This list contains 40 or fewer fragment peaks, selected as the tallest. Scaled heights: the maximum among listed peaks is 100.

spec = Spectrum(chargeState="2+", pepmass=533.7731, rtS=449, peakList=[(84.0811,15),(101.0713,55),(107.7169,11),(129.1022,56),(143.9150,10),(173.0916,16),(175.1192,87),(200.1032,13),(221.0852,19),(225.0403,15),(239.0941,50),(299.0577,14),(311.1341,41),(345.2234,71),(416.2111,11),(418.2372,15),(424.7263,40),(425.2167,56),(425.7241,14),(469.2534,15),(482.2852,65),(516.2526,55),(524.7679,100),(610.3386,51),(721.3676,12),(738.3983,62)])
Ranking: {"EAQQQHGLR": "high"}
PTMs: none | Chemical formula: C43H71N17O15 | Mass error: +0.1 ppm | Cleavages seen: 6 of 8 | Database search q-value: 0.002 | From protein: Signal recognition particle subunit SRP68 (100123460, A0A7M7GC05) | Neutral mass: 1065.532 Da | Order not fixed by the main ion series: A2-Q3, G7-L8
Peak assignments: immonium Q at 101.07, a2 at 173.09, y1 at 175.12, int(AQ) at 200.10, b3-H2O at 311.13, y3 at 345.22, y7-NH3++ at 425.22, y8++ at 469.25, y4 at 482.29, parent-H2O++ at 524.77, y5 at 610.34, y6-NH3 at 721.37, y6 at 738.40

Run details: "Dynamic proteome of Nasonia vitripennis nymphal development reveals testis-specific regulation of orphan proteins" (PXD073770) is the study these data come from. The biological source of the sample is Nasonia vitripennis. The peptides come from proteins digested with trypsin. The measurements were made on Q Exactive HF.